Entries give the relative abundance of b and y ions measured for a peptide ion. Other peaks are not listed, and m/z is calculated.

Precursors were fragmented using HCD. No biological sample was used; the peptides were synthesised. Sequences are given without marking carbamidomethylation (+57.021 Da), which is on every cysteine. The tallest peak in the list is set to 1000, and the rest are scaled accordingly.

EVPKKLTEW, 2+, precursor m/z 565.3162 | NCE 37
(205.097) 460 <y(1)>
(229.118) 160 <b(2)>
(326.171) 40 <b(3)>
(334.140) 70 <y(2)>
(402.734) 20 <y(6)²⁺>
(435.187) 40 <y(3)>
(451.261) 1000 <y(7)²⁺>
(454.266) 40 <b(4)>
(463.271) 20 <b(8)²⁺>
(500.795) 20 <y(8)²⁺>
(548.271) 10 <y(4)>
(582.361) 50 <b(5)>
(676.366) 390 <y(5)>
(695.445) 20 <b(6)>
(796.493) 20 <b(7)>
(804.461) 300 <y(6)>
(901.514) 600 <y(7)>
(925.535) 20 <b(8)>

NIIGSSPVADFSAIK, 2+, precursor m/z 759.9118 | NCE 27
(147.113) 100 <y(1)>
(228.134) 1000 <b(2)>
(260.197) 50 <y(2)>
(331.234) 20 <y(3)>
(341.218) 370 <b(3)>
(398.240) 90 <b(4)>
(418.266) 60 <y(4)>
(474.263) 80 <y(9)²⁺>
(517.779) 40 <y(10)²⁺>
(565.334) 90 <y(5)>
(572.304) 60 <b(6)>
(646.348) 360 <y(13)²⁺>
(680.361) 60 <y(6)>
(751.398) 250 <y(7)>
(850.467) 50 <y(8)>
(947.520) 760 <y(9)>
(1034.552) 280 <y(10)>
(1121.584) 240 <y(11)>
(1178.605) 980 <y(12)>
(1291.689) 590 <y(13)>

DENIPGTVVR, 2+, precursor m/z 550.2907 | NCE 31
(175.119) 40 <y(1)>
(245.077) 150 <b(2)>
(314.692) 50 <y(6)²⁺>
(359.120) 190 <b(3)>
(472.204) 30 <b(4)>
(531.325) 40 <y(5)>
(628.378) 1000 <y(6)>
(741.462) 40 <y(7)>
(855.505) 30 <y(8)>

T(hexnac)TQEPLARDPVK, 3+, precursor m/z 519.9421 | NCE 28
(147.113) 320 <y(1)>
(246.181) 40 <y(2)>
(343.234) 1000 <y(3)>
(448.272) 160 <y(8)²⁺>
(458.261) 60 <y(4)>
(512.793) 50 <y(9)²⁺>
(576.822) 390 <y(10)²⁺>
(614.362) 70 <y(5)>
(627.346) 210 <y(11)²⁺>
(685.399) 70 <y(6)>
(798.483) 40 <y(7)>
(895.536) 830 <y(8)>
(1024.579) 200 <y(9)>
(1152.637) 80 <y(10)>

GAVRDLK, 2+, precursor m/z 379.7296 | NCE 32
(129.066) 60 <b(2)>
(147.113) 470 <y(1)>
(228.134) 30 <b(3)>
(260.197) 380 <y(2)>
(351.219) 30 <y(6)²⁺>
(375.224) 10 <y(3)>
(384.235) 120 <b(4)>
(499.262) 1000 <b(5)>
(531.325) 50 <y(4)>
(612.346) 90 <b(6)>
(630.393) 150 <y(5)>

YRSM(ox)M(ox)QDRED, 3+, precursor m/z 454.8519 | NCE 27
(134.045) 167 <y(1)>
(277.623) 438 <b(4)²⁺>
(320.172) 271 <b(2)>
(351.141) 292 <b(5)²⁺>
(405.158) 177 <y(6)²⁺>
(407.204) 219 <b(3)>
(415.170) 115 <b(6)²⁺>
(419.188) 344 <y(3)>
(472.684) 62 <b(7)²⁺>
(478.676) 73 <y(7)²⁺>
(522.192) 83 <y(8)²⁺>
(534.215) 1000 <y(4)>
(554.239) 646 <b(4)>
(600.243) 302 <y(9)²⁺>
(615.255) 73 <b(9)²⁺>
(662.274) 802 <y(5)>
(701.275) 104 <b(5)>
(809.309) 208 <y(6)>

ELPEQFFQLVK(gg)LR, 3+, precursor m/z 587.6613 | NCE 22
(175.119) 25 <y(1)>
(243.134) 139 <b(2)>
(288.203) 38 <y(2)>
(315.208) 38 <y(4)²⁺>
(371.750) 38 <y(5)²⁺>
(435.780) 25 <y(6)²⁺>
(509.314) 51 <y(7)²⁺>
(530.341) 127 <y(3)>
(582.848) 63 <y(8)²⁺>
(629.409) 139 <y(4)>
(646.877) 51 <y(9)²⁺>
(711.399) 51 <y(10)²⁺>
(742.493) 101 <y(5)>
(744.356) 25 <b(6)>
(759.925) 1000 <y(11)²⁺>
(870.552) 38 <y(6)>
(891.425) 25 <b(7)>
(1019.483) 25 <b(8)>

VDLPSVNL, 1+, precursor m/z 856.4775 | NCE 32
(215.103) 130 <b(2)>
(246.145) 200 <y(2)>
(328.187) 240 <b(3)>
(345.213) 120 <y(3)>
(425.239) 70 <b(4)>
(432.245) 40 <y(4)>
(512.271) 260 <b(5)>
(529.298) 1000 <y(5)>
(611.340) 70 <b(6)>
(642.382) 130 <y(6)>
(725.383) 60 <b(7)>

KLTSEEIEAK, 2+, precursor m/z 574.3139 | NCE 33
(147.113) 195 <y(1)>
(218.150) 463 <y(2)>
(242.186) 171 <b(2)>
(343.234) 49 <b(3)>
(347.193) 122 <y(3)>
(460.277) 98 <y(4)>
(559.309) 37 <b(5)>
(589.319) 73 <y(5)>
(688.351) 85 <b(6)>
(718.362) 61 <y(6)>
(801.435) 73 <b(7)>
(805.394) 232 <y(7)>
(906.441) 1000 <y(8)>
(930.478) 207 <b(8)>
(1001.515) 110 <b(9)>
(1019.526) 488 <y(9)>

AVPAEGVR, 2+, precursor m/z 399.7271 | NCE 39
(171.113) 70 <b(2)>
(175.119) 270 <y(1)>
(274.187) 20 <y(2)>
(314.674) 90 <y(6)²⁺>
(331.209) 340 <y(3)>
(460.251) 390 <y(4)>
(531.289) 1000 <y(5)>
(628.341) 390 <y(6)>

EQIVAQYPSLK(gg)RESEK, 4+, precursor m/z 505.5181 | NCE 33
(147.113) 50 <y(1)>
(258.108) 90 <b(2)>
(276.155) 20 <y(2)>
(363.187) 20 <y(3)>
(371.193) 70 <b(3)>
(396.551) 120 <y(9)³⁺>
(445.738) 10 <y(6)²⁺>
(470.261) 50 <b(4)>
(502.280) 30 <y(7)²⁺>
(541.298) 70 <b(5)>
(545.796) 140 <y(8)²⁺>
(594.323) 1000 <y(9)²⁺>
(648.331) 20 <y(5)>
(669.357) 50 <b(6)>
(675.854) 220 <y(10)²⁺>
(739.884) 40 <y(11)²⁺>
(775.402) 110 <y(12)²⁺>
(824.936) 20 <y(13)²⁺>
(890.469) 30 <y(6)>
(1003.553) 20 <y(7)>
(1090.585) 60 <y(8)>
(1187.638) 40 <y(9)>

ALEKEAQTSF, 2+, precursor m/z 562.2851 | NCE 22
(166.086) 832 <y(1)>
(185.128) 461 <b(2)>
(253.118) 1000 <y(2)>
(314.171) 101 <b(3)>
(354.166) 382 <y(3)>
(385.706) 135 <b(7)²⁺>
(436.230) 315 <b(8)²⁺>
(442.266) 45 <b(4)>
(470.225) 45 <y(8)²⁺>
(479.746) 247 <b(9)²⁺>
(482.225) 169 <y(4)>
(526.767) 79 <y(9)²⁺>
(571.309) 101 <b(5)>
(642.346) 270 <b(6)>
(682.304) 34 <y(6)>
(770.404) 697 <b(7)>
(810.399) 169 <y(7)>
(871.452) 674 <b(8)>
(939.442) 517 <y(8)>
(958.484) 494 <b(9)>
(1052.526) 11 <y(9)>